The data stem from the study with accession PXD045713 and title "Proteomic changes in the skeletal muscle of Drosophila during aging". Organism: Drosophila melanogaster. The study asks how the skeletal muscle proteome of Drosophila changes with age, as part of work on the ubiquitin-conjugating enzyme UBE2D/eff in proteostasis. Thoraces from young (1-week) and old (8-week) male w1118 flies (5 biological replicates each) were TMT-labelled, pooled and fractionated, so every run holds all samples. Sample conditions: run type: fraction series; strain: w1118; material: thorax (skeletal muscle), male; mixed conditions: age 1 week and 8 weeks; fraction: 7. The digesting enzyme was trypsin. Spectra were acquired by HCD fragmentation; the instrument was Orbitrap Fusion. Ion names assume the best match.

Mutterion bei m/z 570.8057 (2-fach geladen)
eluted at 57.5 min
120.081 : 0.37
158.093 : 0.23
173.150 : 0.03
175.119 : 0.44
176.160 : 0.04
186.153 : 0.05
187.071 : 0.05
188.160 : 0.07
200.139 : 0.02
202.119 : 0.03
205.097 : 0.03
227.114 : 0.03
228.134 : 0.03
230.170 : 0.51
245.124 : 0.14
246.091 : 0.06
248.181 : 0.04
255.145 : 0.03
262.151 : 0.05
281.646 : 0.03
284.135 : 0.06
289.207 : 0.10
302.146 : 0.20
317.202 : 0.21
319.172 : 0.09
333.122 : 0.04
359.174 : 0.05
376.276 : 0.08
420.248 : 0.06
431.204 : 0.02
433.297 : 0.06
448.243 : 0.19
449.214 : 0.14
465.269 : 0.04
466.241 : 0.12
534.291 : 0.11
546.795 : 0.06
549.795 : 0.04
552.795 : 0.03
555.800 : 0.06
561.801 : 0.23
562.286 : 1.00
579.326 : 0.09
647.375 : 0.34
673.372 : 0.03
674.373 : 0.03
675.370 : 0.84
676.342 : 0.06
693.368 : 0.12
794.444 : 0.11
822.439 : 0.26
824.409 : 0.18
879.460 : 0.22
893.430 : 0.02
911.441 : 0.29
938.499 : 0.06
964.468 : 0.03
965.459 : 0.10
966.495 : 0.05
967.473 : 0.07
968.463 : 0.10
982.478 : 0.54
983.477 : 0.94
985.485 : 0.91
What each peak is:
175.12: y1
262.15: y2
319.17: y3
466.24: y4
579.33: y5
693.37: y6
824.41: y7
317.20: b1
448.24: b2
562.29: b3
675.37: b4
822.44: b5
879.46: b6
966.50: b7
158.09: y1-17
245.12: y2-17
302.15: y3-17
449.21: y4-17
676.34: y6-17
289.21: a1
420.25: a2
534.29: a3
647.38: a4
794.44: a5
938.50: a7
561.80: precursor-18^2+
200.14: internal NL-28
205.10: internal FG
228.13: internal NL
246.09: internal MN
359.17: internal MNL
120.08: immonium F
230.17: cleaved tag
Best match: (+229.16)-SMNLFGSR
Confidence: 99%
PTMs: a TMT 6/10/11-plex tag on the N-terminus
Elemental formula: C46[13C]4H82N13[15N]O14S
Theoretical neutral mass: 1139.5960 Da
Intensity explained: 63%
Backbone bonds with an ion: 7 of 7
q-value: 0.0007
Neutral mass: 1139.597 Da
Residues whose order the peaks leave open: none